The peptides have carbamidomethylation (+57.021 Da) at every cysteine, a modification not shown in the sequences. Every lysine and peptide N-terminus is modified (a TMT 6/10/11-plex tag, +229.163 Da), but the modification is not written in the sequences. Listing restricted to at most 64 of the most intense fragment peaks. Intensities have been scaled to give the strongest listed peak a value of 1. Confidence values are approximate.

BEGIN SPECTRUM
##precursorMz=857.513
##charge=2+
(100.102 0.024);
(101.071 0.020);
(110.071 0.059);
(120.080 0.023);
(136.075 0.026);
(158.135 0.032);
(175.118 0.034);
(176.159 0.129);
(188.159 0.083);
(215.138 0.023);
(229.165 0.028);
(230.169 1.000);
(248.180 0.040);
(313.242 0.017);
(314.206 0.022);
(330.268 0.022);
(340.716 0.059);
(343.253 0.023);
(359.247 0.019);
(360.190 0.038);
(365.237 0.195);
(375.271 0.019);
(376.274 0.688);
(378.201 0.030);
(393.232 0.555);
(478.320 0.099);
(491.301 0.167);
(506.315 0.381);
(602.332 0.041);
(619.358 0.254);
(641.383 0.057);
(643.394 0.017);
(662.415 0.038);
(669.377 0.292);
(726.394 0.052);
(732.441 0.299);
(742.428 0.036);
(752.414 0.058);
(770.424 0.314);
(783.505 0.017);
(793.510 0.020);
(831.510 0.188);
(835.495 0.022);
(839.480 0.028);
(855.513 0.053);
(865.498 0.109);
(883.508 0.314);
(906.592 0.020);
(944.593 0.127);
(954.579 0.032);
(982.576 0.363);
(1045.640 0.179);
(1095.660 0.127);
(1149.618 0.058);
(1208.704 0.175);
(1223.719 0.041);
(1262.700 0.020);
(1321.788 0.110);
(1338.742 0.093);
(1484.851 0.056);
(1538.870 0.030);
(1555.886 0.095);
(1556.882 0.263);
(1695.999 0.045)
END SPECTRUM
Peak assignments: 230.169: whole tag, 376.274: y1, 393.232: b1, 506.315: b2, 982.576: b6, 883.508: b5, 770.424: b4, 732.441: y4, 669.377: b3, 619.358: y3, 365.237: a1, 831.510: y5, 1045.640: y7, 1208.704: y8, 491.301: y2, 944.593: y6, 1095.660: b7, 1321.788: y9, 865.498: b5-H2O, 478.320: a2, 1338.742: b9, 752.414: b4-H2O, 641.383: a3, 855.513: a5, 602.332: y3-NH3, 1223.719: b8, 360.190: internal LYT-H2O, 742.428: a4, 954.579: a6, 378.201: internal LYT, 136.075: immonium Y, 215.138: internal TL, 314.206: internal TLV, 101.071: immonium Q, 359.247: y1-NH3
Top hit: YLYTLVIQDK - 99%
Modifications: only the fixed ones | Molecular formula: C76[13C]8H134N14[15N]2O21 | Backbone bonds with an ion: 9 of 9 | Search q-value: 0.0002 | Protein's organism: Nematostella vectensis | Precursor neutral mass: 1713.011 Da

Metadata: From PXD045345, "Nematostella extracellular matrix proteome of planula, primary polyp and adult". Derived from Nematostella vectensis. Sample details: material: decellularized mesoglea (extracellular matrix). The proteins underwent trypsin digestion. Mass spectrometer: Q Exactive.